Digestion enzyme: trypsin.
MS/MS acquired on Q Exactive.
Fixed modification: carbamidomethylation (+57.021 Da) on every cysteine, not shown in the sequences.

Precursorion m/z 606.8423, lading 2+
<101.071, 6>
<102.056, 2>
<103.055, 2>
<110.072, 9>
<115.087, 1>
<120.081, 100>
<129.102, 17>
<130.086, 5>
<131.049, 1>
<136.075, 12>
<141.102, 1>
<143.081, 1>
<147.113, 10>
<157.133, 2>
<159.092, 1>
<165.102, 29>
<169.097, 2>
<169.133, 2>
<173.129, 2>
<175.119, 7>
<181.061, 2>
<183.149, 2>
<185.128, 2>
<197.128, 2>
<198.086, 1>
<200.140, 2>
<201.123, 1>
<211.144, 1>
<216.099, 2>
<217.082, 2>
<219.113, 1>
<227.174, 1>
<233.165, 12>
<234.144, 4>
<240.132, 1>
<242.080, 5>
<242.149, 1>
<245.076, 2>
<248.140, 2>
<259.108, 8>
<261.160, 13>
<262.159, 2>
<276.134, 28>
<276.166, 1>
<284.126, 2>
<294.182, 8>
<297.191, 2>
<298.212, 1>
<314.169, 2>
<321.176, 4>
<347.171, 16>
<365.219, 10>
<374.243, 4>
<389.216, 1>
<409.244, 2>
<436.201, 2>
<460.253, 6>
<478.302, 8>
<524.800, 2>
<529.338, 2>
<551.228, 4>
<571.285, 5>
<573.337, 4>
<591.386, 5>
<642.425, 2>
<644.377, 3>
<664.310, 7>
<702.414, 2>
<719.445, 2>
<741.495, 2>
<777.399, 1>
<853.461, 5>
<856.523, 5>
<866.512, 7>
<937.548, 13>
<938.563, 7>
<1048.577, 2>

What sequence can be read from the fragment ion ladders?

Charge 2+ and m/z 606.8423 put the neutral mass of the precursor at 1211.670 Da.

The y-ion series, read from the C-terminus, with a start of 19.018 (water plus a proton):
y1 147.113: +128.095 = K
y2 294.182: +147.069 = F
y3 365.219: +71.037 = A
y4 478.302: +113.083 = L/I
y5 591.386: +113.084 = L/I
y6 719.445: +128.059 = Q
y7 866.512: +147.067 = F
y8 937.548: +71.036 = A
Subtracting the last y ion from MH+: 275.13 = a gap consistent with F + Q, or K + M(+15.99)

b series read N-terminus first; origin at a proton (1.007):
b2 276.134: +275.127 = a gap consistent with F + Q, or K + M(+15.99)
b3 347.171: +71.037 = A

Partial sequence: <gap 275.127>AFQLLAFK. Leu and Ile weigh the same, so both are written L.

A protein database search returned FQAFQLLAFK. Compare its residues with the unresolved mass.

FQ accounts for the 275.127 gap (calc. 275.127).
The whole peptide comes to 1211.670 Da, against 1211.670 measured.

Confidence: 99%
Peak assignments: y1 at 147.113 | y2 at 294.182 | y3 at 365.219 | y4 at 478.302 | y5 at 591.386 | y6 at 719.445 | y7 at 866.512 | y8 at 937.548 | b2 at 276.134 | b3 at 347.171 | y1-H2O at 129.102 | y1-NH3 at 130.086 | y6-NH3 at 702.414 | b2-NH3 at 259.108 | a2 at 248.140 | int. LA-CO at 157.133 | int. LA at 185.128 | int. AF at 219.113 | int. LL at 227.174 | int. QL at 242.149 | int. LLA at 298.212 | int. FQL at 389.216 | int. AFQL at 460.253 | imm. Q at 101.071 | imm. F at 120.081